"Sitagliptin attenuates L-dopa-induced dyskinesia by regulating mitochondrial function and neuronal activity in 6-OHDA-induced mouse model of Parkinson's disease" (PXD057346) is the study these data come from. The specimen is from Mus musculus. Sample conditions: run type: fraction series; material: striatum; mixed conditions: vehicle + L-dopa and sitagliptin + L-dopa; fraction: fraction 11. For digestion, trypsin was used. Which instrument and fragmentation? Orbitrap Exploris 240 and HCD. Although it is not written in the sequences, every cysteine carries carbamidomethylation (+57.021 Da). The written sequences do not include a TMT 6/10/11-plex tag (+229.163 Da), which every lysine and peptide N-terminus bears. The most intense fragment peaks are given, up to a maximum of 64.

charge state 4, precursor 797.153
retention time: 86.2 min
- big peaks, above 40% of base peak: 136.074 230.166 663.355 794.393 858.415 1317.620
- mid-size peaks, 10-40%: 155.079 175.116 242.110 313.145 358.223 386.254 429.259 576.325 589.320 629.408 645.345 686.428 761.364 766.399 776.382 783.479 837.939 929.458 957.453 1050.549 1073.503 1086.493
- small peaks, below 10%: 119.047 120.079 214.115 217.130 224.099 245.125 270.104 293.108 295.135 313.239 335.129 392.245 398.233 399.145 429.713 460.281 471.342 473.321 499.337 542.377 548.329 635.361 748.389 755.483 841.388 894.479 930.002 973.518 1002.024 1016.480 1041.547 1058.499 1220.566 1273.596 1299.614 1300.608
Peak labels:
* 120.079 = F immonium
* 136.074 = Y immonium
* 155.079 = int(PG)
* 175.116 = y1
* 217.130 = int(PF-28)
* 224.099 = int(PGS-18)
* 230.166 = tag ion
* 242.110 = int(PGS)
* 245.125 = int(PF)
* 270.104 = int(PGD)
* 293.108 = int(YE)
* 313.145 = int(PGSA)
* 358.223 = b1
* 399.145 = int(PGDE)
* 429.259 = b2
* 429.713 = y8^2+
* 460.281 = y4
* 471.342 = int(LK)
* 542.377 = int(ALK)
* 548.329 = a3
* 576.325 = b3
* 589.320 = y5
* 629.408 = int(SALK)
* 635.361 = a4
* 645.345 = b4-18
* 663.355 = b4
* 761.364 = y7
* 766.399 = a5
* 776.382 = b5-18
* 783.479 = int(PGSALK)
* 794.393 = b5
* 837.939 = y14^2+
* 841.388 = y8-17
* 858.415 = y8
* 894.479 = y15^2+
* 929.458 = a6
* 930.002 = y16^2+
* 957.453 = b6
* 973.518 = y17^2+
* 1002.024 = y18^2+
* 1016.480 = y10
* 1041.547 = y19-18^2+
* 1050.549 = y19^2+
* 1058.499 = a7
* 1073.503 = y11
* 1086.493 = b7
* 1220.566 = y12
* 1299.614 = y13-18
* 1300.608 = y13-18 iso1
* 1317.620 = y13
Leading candidate: QAFSMYEPGSALKPFGGTPGDELATR
Match probability: 0.99
Modified residues: only the fixed ones
Chemical formula: C137[13C]8H223N33[15N]2O43S
Bonds covered: 21 of 25
Source protein: ARF GTPase-activating protein GIT1 (Git1, Q68FF6)
Position in protein: 514-539
Organism: Mus musculus
Neutral mass: 3184.583 Da
Stretches of unproven order: G17-T18, G20-D21, L23-T25